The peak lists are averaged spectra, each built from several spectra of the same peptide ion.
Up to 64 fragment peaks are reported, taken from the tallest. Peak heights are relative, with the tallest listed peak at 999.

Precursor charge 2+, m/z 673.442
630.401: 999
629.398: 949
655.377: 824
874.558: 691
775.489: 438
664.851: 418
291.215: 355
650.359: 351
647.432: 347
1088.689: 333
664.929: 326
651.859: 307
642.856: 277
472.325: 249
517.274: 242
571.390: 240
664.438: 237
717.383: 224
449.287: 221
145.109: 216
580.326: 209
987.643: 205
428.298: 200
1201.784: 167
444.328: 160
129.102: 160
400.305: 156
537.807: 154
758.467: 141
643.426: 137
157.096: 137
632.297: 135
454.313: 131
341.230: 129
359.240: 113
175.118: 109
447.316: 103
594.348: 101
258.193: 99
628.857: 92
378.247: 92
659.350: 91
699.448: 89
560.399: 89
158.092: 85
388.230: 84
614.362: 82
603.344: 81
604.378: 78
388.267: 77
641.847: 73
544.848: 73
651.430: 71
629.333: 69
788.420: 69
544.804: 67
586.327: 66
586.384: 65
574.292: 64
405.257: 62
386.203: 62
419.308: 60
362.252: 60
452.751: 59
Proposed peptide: (+144.10)-ITIVQSLK(+144.10)R
Estimated confidence: 99%
Mods: an iTRAQ 4-plex tag on the N-terminus and an iTRAQ 4-plex tag on K8 | Molecular formula: C55[13C]6H112N16[15N]2O15 | Share of listed intensity explained: 44% | Species: Plasmodium falciparum
Identified fragments:
y4-NH3 630.401
y6 874.558
y5 775.489
y4 647.432
y8 1088.689
p-NH3++ 664.929
b3 472.325
b4 571.390
p-H2O++ 664.438
cleaved tag 145.109
y7 987.643
a3 444.328
y5-NH3 758.467
b3-H2O 454.313
b2-H2O 341.230
b2 359.240
y1 175.118
y2 447.316
b1 258.193
b5 699.448
y3 560.399
y1-NH3 158.092
y8++ 544.848
b8++ 586.384

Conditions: Taxonomy: Plasmodium falciparum. The fragmentation method was HCD.